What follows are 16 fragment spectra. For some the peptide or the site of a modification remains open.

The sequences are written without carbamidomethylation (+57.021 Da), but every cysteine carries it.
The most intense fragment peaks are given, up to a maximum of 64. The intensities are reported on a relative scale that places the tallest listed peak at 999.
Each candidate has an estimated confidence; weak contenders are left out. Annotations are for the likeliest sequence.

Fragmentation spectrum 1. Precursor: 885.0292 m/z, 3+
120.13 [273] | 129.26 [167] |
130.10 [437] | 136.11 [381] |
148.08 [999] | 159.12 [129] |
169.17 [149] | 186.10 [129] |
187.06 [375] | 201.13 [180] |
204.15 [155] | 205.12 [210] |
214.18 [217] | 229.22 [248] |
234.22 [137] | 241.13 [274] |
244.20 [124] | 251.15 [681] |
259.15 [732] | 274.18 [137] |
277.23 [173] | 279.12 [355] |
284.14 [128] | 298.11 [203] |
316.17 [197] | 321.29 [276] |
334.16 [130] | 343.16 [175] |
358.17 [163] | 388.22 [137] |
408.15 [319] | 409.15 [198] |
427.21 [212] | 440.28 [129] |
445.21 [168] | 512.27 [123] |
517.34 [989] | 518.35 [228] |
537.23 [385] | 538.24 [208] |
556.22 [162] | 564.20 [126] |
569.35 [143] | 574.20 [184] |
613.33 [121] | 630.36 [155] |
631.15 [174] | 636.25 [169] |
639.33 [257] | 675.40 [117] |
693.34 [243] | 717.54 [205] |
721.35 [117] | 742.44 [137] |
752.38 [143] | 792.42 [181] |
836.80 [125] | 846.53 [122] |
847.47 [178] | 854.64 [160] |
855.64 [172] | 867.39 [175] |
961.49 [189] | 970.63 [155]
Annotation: none
Peptide: not identified

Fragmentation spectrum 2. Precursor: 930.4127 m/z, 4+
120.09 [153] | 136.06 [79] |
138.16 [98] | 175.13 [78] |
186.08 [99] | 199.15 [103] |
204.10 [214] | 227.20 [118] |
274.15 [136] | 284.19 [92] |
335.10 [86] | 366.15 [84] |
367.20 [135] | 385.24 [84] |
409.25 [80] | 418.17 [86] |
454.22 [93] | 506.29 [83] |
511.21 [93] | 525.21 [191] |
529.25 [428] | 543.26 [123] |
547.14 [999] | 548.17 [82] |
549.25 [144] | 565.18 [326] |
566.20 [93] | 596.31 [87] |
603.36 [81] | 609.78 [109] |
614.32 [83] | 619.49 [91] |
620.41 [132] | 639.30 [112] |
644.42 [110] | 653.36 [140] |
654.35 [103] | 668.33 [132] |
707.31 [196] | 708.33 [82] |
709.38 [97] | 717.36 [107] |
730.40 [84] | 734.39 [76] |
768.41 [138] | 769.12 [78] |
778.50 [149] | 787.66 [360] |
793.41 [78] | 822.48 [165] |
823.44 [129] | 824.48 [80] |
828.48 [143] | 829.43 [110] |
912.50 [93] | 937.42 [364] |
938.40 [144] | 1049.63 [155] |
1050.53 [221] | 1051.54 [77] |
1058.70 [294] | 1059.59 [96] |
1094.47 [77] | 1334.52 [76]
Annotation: none
Peptide: unidentified

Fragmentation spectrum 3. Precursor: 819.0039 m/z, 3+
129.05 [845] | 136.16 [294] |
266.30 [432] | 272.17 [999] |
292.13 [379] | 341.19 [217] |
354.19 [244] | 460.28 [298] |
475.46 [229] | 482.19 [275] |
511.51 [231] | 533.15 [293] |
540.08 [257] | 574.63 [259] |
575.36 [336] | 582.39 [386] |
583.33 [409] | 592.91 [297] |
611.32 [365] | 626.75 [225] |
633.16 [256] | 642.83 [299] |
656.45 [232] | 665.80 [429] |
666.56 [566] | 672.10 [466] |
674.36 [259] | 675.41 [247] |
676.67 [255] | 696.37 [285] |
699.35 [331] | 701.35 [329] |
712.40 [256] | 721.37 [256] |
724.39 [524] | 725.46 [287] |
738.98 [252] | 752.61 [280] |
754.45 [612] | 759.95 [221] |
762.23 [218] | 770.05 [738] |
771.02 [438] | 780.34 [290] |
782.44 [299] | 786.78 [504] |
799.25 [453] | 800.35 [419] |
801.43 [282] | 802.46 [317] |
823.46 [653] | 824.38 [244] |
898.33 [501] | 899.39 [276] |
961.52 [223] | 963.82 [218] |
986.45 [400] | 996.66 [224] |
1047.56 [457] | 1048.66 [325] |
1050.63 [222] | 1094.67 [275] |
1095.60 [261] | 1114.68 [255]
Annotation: 272.17 -> y2, 341.19 -> y3-H3PO4, 354.19 -> b3, 482.19 -> b5, 582.39 -> y11-H3PO4 2+ or b15 3+, 611.32 -> b6, 701.35 -> y7-H3PO4 or y18 3+, 712.40 -> y6, 724.39 -> b7, 725.46 -> b7 iso1, 786.78 -> precursor-H3PO4 3+, 799.25 -> y7, 823.46 -> b8, 824.38 -> b8 iso1, 898.33 -> y8, 899.39 -> y8 iso1
Peptide: TDHGAEIVY[Phospho]KS[Phospho]PVVSGDTS[Phospho]PR
Conf.: 90%
Other candidates: TDHGAEIVY[Phospho]KS[Phospho]PVVS[Phospho]GDTSPR 5%
These differ only in where the modification sits.
Modified residues: phosphorylation on Y9, phosphorylation on S11 and phosphorylation on S19
Monoisotopic mass: 2453.9907 Da
Mass error: -0.3 ppm
Species: Homo sapiens

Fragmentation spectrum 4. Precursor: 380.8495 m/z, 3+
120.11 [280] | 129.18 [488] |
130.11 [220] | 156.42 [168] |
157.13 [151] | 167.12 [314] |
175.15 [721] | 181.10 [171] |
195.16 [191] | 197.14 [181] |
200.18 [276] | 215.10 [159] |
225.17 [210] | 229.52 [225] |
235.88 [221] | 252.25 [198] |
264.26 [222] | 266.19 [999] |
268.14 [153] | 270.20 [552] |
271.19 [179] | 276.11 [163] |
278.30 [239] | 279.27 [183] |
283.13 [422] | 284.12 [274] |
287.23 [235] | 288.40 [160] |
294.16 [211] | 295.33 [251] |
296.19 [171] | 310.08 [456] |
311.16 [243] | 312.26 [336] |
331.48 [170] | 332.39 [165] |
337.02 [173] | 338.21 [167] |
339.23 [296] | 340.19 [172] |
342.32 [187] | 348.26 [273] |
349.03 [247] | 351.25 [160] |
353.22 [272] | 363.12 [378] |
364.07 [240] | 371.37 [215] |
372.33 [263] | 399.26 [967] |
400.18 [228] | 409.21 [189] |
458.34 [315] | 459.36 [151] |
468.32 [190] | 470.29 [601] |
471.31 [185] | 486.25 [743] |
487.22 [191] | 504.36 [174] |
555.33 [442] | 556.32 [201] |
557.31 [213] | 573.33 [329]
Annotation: 120.11 -> imm(F), 129.18 -> a1, 175.15 -> y1, 252.25 -> b2-H2O, 270.20 -> b2, 287.23 -> b5-H3PO4 2+, 294.16 -> y2-H2O, 312.26 -> y2, 339.23 -> b3-H3PO4, 399.26 -> y3, 400.18 -> y3 iso1, 409.21 -> a3, 470.29 -> y4, 471.31 -> y4 iso1, 557.31 -> y5, 573.33 -> b5-H3PO4
Peptide: RIS[Phospho]FSASHR
Conf.: 55%
Other candidates: RISFS[Phospho]ASHR 40%
These differ only in where the modification sits.
Species: Homo sapiens

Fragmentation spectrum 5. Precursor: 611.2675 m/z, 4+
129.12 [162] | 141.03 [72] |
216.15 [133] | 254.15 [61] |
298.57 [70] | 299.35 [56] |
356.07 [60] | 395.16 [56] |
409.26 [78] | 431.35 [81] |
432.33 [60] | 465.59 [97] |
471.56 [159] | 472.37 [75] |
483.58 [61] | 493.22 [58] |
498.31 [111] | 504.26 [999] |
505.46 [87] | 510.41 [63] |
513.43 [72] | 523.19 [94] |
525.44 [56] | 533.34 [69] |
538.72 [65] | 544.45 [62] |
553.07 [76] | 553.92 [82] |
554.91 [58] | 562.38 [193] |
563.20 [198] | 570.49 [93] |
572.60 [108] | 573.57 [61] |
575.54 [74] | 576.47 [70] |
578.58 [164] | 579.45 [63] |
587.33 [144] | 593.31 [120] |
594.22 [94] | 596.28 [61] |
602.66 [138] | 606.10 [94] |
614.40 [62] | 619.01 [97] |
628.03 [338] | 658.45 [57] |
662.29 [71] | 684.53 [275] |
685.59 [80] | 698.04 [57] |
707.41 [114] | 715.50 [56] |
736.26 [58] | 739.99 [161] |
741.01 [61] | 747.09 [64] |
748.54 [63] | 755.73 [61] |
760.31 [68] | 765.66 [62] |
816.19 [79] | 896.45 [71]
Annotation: none
Peptide: no confident match

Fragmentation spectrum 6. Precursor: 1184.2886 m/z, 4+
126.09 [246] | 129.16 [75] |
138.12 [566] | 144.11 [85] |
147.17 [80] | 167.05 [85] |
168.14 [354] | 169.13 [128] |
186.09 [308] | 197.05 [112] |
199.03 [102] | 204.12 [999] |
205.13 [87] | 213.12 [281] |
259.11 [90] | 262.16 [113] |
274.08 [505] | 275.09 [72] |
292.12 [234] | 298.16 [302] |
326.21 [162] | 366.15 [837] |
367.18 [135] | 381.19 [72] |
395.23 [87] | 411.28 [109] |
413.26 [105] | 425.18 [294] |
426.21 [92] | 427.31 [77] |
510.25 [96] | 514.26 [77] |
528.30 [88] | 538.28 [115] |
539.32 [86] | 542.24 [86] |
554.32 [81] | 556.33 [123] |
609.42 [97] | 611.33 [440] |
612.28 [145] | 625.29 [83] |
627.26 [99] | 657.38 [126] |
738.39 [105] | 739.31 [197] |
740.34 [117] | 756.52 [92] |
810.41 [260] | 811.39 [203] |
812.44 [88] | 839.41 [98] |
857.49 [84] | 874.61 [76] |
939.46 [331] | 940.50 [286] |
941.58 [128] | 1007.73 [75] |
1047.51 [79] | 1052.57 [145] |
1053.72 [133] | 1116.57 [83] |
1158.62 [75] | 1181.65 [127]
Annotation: none
Peptide: not identified

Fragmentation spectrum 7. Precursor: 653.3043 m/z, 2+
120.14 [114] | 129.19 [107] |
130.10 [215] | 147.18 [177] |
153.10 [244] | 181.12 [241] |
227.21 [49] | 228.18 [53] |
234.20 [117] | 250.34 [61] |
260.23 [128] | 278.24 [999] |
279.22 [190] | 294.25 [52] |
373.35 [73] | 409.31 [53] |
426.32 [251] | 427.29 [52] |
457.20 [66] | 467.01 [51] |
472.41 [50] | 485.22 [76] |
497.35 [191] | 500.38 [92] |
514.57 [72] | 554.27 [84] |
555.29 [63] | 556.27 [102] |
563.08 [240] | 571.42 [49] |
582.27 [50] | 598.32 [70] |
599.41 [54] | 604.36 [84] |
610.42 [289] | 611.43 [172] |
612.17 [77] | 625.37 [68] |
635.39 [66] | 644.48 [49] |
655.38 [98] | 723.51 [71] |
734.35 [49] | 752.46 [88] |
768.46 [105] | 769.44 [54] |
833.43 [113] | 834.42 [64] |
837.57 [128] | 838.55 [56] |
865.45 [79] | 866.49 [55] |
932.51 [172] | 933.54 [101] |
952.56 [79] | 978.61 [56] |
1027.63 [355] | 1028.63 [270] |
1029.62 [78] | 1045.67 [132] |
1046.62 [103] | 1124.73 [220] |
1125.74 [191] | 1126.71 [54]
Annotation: 120.14 -> a1, 129.19 -> y1-H2O, 130.10 -> y1-NH3, 147.18 -> y1, 260.23 -> y2-H2O, 278.24 -> y2, 409.31 -> y3, 457.20 -> b4-H3PO4, 467.01 -> y7 2+, 555.29 -> b4, 604.36 -> precursor-H3PO4 2+, 644.48 -> precursor-H2O 2+, 769.44 -> b6, 932.51 -> y7, 933.54 -> y7 iso1, 1027.63 -> y8-H2O, 1045.67 -> y8, 1046.62 -> y8 iso1
Peptide: M[Oxidation]LIT[Phospho]TLQMMK
Conf.: 60%
Other candidates: M[Oxidation]LITT[Phospho]LQMMK 35%
These differ only in where the modification sits.

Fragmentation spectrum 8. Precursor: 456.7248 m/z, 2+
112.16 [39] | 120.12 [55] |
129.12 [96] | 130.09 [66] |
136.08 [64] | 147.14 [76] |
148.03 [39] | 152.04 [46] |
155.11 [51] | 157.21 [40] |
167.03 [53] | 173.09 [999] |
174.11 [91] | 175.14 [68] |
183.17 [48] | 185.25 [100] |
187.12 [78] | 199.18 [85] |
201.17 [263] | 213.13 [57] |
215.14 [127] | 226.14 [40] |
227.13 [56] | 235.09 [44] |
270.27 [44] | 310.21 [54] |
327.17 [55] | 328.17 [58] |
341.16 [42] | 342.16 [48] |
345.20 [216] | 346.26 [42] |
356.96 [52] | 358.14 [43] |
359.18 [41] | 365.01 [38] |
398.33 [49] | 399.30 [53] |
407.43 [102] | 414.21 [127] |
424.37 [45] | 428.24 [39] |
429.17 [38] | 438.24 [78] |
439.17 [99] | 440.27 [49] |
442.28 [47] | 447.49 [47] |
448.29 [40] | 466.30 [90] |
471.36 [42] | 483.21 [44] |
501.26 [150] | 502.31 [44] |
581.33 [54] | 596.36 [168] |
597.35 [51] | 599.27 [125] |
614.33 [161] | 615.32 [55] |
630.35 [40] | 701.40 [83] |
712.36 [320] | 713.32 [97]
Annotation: 129.12 -> y1-H2O, 147.14 -> y1, 173.09 -> a2, 183.17 -> b2-H2O, 201.17 -> b2, 328.17 -> y3-NH3, 345.20 -> y3, 414.21 -> y4-H3PO4, 501.26 -> y5-H3PO4, 502.31 -> y5-H3PO4 iso1, 581.33 -> y5-H2O, 599.27 -> y5, 614.33 -> y6-H3PO4, 615.32 -> y6-H3PO4 iso1, 712.36 -> y6, 713.32 -> y6 iso1
Peptide: SLLSS[Phospho]PTK
Conf.: 85%
Other candidates: SLLS[Phospho]SPTK 10%
These differ only in where the modification sits.
Modified residues: phosphorylation on S5
Monoisotopic mass: 911.4365 Da
Mass error: -1.6 ppm
Species: Homo sapiens

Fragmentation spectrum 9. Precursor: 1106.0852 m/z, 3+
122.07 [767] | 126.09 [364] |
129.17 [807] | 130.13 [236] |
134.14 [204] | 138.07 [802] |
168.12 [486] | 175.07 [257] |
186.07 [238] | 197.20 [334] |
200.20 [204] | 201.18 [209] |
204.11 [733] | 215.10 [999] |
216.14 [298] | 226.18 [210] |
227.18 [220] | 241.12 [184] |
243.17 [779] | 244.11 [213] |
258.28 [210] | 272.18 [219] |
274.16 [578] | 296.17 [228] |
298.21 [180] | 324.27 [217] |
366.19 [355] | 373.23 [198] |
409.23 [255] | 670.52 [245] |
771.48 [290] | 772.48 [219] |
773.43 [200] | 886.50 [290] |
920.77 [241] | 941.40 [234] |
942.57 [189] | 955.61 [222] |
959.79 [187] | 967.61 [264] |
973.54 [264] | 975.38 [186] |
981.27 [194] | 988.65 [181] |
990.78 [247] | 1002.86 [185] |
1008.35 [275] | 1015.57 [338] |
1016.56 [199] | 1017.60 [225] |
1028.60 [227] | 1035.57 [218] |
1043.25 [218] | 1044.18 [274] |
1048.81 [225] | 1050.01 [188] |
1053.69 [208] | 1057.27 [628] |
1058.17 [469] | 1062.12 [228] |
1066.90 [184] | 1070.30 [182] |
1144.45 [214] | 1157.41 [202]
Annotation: none
Peptide: none found

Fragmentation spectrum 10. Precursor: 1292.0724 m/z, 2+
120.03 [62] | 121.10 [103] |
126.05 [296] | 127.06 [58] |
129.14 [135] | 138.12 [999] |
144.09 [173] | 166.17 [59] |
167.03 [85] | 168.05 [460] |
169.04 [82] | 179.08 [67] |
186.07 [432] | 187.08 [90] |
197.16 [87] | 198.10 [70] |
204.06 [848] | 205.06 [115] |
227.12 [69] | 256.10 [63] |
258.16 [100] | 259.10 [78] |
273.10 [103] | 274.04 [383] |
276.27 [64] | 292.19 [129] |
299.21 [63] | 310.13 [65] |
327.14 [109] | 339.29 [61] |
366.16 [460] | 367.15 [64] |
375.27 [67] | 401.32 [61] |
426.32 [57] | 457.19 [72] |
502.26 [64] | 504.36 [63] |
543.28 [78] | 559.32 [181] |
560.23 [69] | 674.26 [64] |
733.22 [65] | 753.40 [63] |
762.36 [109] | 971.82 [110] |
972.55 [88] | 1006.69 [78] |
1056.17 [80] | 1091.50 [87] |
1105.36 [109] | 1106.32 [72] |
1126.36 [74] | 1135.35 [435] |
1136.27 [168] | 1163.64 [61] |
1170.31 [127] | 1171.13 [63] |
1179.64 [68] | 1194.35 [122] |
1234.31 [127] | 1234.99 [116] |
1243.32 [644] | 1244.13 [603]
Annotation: 129.14 -> y1-H2O, 256.10 -> b3-H2O, 258.16 -> y2-H2O, 274.04 -> b3, 276.27 -> y2, 375.27 -> y3, 457.19 -> b5-NH3, 504.36 -> y4, 543.28 -> b6-H3PO4, 753.40 -> b8-H3PO4, 762.36 -> y6, 1091.50 -> b10-NH3, 1105.36 -> b20-H3PO4 2+ or b19 2+, 1135.35 -> y20-H3PO4 2+, 1170.31 -> b21-H3PO4 2+, 1179.64 -> b11, 1243.32 -> precursor-H3PO4 2+
Peptide: TDGEAS[Phospho]PLKEAEIREDEEEVEK
Conf.: 85%
Other candidates: T[Phospho]DGEASPLKEAEIREDEEEVEK 15%
These differ only in where the modification sits.
Modified residues: phosphorylation on S6
Monoisotopic mass: 2582.1273 Da
Mass error: +1.2 ppm
Species: Homo sapiens

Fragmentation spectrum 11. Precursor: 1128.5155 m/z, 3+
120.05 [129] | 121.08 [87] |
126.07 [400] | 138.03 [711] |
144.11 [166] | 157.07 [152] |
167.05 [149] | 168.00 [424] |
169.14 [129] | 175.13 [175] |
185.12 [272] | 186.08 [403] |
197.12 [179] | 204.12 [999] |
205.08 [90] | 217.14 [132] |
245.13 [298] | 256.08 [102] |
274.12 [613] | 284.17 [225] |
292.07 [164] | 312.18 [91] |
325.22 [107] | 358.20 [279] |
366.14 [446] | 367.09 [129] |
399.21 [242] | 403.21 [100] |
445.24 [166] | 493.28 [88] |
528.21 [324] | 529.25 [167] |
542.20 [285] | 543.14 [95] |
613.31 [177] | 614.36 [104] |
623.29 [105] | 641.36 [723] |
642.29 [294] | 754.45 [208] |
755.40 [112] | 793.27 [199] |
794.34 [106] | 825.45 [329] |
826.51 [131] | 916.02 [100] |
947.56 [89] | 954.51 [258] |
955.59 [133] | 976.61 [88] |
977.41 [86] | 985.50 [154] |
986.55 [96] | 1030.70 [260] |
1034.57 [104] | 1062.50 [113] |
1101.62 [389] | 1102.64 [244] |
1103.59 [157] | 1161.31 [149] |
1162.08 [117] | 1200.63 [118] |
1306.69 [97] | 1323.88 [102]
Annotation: 120.05 -> imm(F), 157.07 -> a2 or y1-H2O, 167.05 -> b2-H2O, 175.13 -> y1, 185.12 -> b2, 284.17 -> b3, 312.18 -> y2, 399.21 -> y3, 528.21 -> y4, 623.29 -> y5-H2O or b6-H2O, 641.36 -> y5 or b6, 754.45 -> y6, 755.40 -> y6 iso1, 825.45 -> y7, 826.51 -> y7 iso1, 947.56 -> y16 2+, 954.51 -> y8, 955.59 -> y8 iso1, 1062.50 -> b11-H3PO4, 1101.62 -> y9, 1102.64 -> y9 iso1, 1161.31 -> y21 2+, 1200.63 -> y10, 1306.69 -> b25-H2O 2+, 1323.88 -> y24 2+
Peptide: SPVPFLPGTS[Phospho]PSADGPDSFSCVFEAILESHR
Conf.: 50%
Other candidates: SPVPFLPGTSPSADGPDSFS[Phospho]CVFEAILESHR 15%; SPVPFLPGTSPS[Phospho]ADGPDSFSCVFEAILESHR 15%; SPVPFLPGT[Phospho]SPSADGPDSFSCVFEAILESHR 10%
These differ only in where the modification sits.
Species: Homo sapiens

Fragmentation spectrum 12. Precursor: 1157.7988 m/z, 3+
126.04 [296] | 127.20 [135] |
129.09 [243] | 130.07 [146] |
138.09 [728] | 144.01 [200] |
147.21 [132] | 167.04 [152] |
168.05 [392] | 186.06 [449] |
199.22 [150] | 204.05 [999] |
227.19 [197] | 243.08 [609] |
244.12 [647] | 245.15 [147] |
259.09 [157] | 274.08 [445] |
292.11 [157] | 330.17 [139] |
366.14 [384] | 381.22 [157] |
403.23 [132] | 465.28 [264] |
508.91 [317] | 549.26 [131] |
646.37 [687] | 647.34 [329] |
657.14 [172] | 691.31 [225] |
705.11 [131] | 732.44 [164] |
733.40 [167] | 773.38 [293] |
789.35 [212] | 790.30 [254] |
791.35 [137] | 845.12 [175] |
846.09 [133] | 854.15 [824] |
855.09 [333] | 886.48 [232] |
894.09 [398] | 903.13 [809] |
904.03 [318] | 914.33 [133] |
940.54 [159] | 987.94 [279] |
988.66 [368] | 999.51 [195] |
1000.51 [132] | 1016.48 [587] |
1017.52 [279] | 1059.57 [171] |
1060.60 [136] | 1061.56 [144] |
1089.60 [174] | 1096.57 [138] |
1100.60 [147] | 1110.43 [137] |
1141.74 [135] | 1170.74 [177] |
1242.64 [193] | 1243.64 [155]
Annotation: none
Peptide: unidentified

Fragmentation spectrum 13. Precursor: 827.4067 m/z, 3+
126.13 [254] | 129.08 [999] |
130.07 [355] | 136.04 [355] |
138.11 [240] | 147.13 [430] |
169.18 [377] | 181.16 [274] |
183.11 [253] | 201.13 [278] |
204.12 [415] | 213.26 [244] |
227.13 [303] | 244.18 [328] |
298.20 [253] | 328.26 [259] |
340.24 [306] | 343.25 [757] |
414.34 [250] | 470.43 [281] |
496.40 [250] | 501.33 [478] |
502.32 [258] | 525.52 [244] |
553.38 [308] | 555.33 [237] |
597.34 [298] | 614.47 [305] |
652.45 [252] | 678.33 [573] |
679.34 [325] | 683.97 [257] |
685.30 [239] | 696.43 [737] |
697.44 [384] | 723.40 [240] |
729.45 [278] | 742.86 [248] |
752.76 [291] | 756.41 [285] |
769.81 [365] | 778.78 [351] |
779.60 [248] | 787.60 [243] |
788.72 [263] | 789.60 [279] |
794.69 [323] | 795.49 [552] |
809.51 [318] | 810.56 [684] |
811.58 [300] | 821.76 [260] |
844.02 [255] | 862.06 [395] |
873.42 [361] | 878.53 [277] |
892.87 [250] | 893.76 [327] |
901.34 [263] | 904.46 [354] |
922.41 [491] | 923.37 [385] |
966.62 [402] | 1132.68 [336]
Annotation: 147.13 -> y1, 227.13 -> b2-NH3, 244.18 -> b2, 343.25 -> y3, 414.34 -> y4, 501.33 -> y5, 597.34 -> b5, 614.47 -> y6, 678.33 -> b6-H2O, 679.34 -> b6-H2O iso1, 696.43 -> b6, 697.44 -> b6 iso1, 752.76 -> b13 2+, 778.78 -> b21 3+, 794.69 -> precursor-H3PO4 3+, 810.56 -> y8, 811.58 -> y8 iso1, 821.76 -> precursor-H2O 3+, 844.02 -> y16-H3PO4 2+, 892.87 -> y16 2+, 904.46 -> b8-H2O, 922.41 -> b8, 1132.68 -> b10
Peptide: DQDHTVPEPLKNES[Phospho]PVISAPVK
Conf.: 99%
Modified residues: phosphorylation on S14
Monoisotopic mass: 2479.1996 Da
Mass error: -0.5 ppm
Species: Homo sapiens

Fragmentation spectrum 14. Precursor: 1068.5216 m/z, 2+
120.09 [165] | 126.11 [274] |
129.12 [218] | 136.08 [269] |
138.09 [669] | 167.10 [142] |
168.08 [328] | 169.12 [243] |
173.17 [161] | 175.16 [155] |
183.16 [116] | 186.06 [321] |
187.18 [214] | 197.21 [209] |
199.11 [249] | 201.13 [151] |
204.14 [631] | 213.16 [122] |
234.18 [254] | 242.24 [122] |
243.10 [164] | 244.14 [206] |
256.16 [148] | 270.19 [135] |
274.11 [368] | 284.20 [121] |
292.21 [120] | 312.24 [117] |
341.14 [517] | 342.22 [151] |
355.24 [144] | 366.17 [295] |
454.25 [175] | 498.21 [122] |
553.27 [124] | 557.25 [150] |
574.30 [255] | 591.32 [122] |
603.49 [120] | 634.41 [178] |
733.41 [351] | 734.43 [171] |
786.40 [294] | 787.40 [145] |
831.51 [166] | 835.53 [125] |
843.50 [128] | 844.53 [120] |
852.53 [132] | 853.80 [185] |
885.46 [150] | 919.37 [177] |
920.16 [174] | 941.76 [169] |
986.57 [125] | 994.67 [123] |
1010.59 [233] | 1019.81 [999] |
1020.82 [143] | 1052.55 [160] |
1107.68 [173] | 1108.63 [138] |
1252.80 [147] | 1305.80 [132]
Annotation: none
Peptide: not identified

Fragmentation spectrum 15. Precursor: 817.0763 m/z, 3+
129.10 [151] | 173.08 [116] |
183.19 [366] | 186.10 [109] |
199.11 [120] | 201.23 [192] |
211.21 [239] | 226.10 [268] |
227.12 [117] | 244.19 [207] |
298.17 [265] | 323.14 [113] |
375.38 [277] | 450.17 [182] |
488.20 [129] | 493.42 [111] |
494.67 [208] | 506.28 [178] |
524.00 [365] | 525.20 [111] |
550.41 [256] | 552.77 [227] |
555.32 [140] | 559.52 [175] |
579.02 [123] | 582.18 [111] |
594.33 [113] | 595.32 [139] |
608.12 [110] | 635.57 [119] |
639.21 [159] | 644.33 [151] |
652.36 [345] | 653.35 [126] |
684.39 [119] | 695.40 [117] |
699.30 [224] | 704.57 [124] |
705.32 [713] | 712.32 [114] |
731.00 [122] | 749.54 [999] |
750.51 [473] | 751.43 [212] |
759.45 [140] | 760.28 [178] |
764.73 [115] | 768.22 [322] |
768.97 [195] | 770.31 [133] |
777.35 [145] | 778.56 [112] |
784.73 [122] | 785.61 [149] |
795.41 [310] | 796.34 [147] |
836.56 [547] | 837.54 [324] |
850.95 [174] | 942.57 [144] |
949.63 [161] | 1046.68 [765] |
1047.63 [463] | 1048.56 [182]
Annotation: 129.10 -> y1-H2O, 173.08 -> a2 or y3 2+, 183.19 -> b2-H2O, 201.23 -> b2, 244.19 -> y2, 298.17 -> b3, 375.38 -> y7 2+, 524.00 -> y10 2+, 555.32 -> y5, 559.52 -> b11-H3PO4 2+, 652.36 -> y6, 749.54 -> y7, 750.51 -> y7 iso1, 784.73 -> precursor-H3PO4 3+, 795.41 -> b8-H3PO4, 796.34 -> b8-H3PO4 iso1, 836.56 -> y8, 837.54 -> y8 iso1, 949.63 -> y9, 1046.68 -> y10, 1047.63 -> y10 iso1
Peptide: LSPFHGSS[Phospho]PPQSTPLSPPPLTPK
Conf.: 35%
Other candidates: LSPFHGSSPPQST[Phospho]PLSPPPLTPK 30%; LSPFHGSSPPQS[Phospho]TPLSPPPLTPK 20%; LSPFHGS[Phospho]SPPQSTPLSPPPLTPK 10%
These differ only in where the modification sits.
Species: Homo sapiens

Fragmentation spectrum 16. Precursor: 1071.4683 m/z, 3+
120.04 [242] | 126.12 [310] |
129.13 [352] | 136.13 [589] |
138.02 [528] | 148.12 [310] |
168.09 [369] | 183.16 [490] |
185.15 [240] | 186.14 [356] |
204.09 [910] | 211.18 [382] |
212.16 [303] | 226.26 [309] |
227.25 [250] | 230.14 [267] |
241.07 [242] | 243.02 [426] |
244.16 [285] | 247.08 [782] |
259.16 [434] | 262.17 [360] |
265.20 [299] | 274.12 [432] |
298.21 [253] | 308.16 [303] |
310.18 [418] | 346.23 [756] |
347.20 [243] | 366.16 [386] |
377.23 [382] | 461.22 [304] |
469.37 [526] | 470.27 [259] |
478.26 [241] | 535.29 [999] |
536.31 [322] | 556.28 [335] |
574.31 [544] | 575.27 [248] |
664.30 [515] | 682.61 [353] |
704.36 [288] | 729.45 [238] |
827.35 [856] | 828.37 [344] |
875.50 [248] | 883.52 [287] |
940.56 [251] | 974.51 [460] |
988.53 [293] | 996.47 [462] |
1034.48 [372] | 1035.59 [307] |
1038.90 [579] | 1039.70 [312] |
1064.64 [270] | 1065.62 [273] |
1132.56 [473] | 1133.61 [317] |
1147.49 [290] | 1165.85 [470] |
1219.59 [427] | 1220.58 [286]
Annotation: 120.04 -> imm(F), 129.13 -> y1-H2O, 136.13 -> imm(Y), 262.17 -> y2, 265.20 -> b2, 346.23 -> b3-H2O, 377.23 -> y3, 461.22 -> b4, 478.26 -> y4, 535.29 -> y5, 536.31 -> y5 iso1, 574.31 -> b5, 575.27 -> b5 iso1, 664.30 -> y6, 827.35 -> y7, 828.37 -> y7 iso1, 974.51 -> y8, 988.53 -> b18-H2O 2+, 1034.48 -> b9, 1035.59 -> b9 iso1, 1038.90 -> precursor-H3PO4 3+, 1064.64 -> b10-H3PO4, 1065.62 -> precursor-H2O 3+, 1132.56 -> y10, 1133.61 -> y10 iso1, 1219.59 -> y11, 1220.58 -> y11 iso1
Peptide: YTVPLPS[Phospho]PVQDSENLSGESGTFYEGTDDK
Conf.: 55%
Other candidates: YTVPLPSPVQDSENLS[Phospho]GESGTFYEGTDDK 30%; YTVPLPSPVQDS[Phospho]ENLSGESGTFYEGTDDK 10%
These differ only in where the modification sits.
Species: Homo sapiens

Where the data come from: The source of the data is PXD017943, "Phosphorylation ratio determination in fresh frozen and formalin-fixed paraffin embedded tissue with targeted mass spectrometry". Taxon: Homo sapiens. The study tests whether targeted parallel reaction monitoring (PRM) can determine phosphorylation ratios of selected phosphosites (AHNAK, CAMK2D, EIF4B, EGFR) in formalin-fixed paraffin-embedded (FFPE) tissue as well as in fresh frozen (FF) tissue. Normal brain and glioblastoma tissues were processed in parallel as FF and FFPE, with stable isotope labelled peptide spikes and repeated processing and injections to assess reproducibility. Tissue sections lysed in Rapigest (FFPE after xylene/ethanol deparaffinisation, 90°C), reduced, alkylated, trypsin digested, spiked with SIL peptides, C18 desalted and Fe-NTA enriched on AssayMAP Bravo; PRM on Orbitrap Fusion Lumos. Instrument | Orbitrap Fusion Lumos. Expect fragment mass errors of up to 0.5 m/z.